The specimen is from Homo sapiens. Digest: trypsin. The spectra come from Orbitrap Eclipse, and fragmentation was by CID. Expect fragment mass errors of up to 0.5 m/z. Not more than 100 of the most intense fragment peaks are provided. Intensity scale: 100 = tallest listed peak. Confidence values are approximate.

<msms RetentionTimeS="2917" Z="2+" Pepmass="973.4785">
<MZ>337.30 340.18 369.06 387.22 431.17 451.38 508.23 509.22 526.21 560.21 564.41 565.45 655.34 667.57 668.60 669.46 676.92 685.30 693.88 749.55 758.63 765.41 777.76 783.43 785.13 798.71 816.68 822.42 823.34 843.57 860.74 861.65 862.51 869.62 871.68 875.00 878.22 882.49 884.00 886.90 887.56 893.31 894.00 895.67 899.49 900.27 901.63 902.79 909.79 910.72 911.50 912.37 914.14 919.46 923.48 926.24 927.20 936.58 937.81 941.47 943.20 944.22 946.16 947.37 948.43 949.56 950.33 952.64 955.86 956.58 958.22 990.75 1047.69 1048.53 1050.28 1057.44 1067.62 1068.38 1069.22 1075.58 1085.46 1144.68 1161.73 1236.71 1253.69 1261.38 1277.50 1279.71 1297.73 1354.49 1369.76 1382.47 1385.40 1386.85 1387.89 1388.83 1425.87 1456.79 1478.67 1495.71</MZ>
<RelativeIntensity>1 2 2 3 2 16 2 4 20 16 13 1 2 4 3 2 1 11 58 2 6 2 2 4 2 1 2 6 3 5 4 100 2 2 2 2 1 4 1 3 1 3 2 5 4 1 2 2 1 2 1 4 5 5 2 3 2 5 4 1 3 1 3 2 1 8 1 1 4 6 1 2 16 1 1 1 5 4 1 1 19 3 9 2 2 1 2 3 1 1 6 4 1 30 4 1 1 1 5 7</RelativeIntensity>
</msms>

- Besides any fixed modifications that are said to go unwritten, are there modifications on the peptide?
  Yep: acetylation on the N-terminus and a TMTpro tag on K14.

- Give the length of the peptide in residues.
  14 residues.

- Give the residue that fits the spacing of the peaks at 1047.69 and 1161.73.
  Taking the difference yields 114.04, in agreement with asparagine (N), residue mass 114.04.

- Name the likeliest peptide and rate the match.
  (ac)-MEQEPQNGEPAEIK(tmtpro), probability 0.99

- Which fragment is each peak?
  [(451.38, "y(1)"), (564.41, "y(2)"), (861.65, "y(5)"), (990.75, "y(6)"), (1047.69, "y(7)"), (1161.73, "y(8)"), (1386.85, "y(10)"), (693.88, "y(10)++"), (758.63, "y(11)++"), (431.17, "b(3)"), (560.21, "b(4)"), (899.49, "b(7)"), (956.58, "b(8)"), (1085.46, "b(9)"), (1253.69, "b(11)"), (1495.71, "b(13)"), (843.57, "y(5)-H2O"), (1144.68, "y(8)-NH3"), (1369.76, "y(10)-NH3"), (882.49, "b(7)-NH3"), (1067.62, "b(9)-H2O"), (1236.71, "b(11)-NH3"), (1478.67, "b(13)-NH3"), (565.45, "y(2) M+1"), (862.51, "y(5) M+1"), (1048.53, "y(7) M+1"), (1387.89, "y(10) M+1")]

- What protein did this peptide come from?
  Spartin (SPART, Q8N0X7), residues 1 to 14.

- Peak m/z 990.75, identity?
  The peak at m/z 990.75 comes from y(6), that is, the last 6 residues (EPAEIK), charge 1+.

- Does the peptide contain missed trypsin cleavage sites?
  Zero.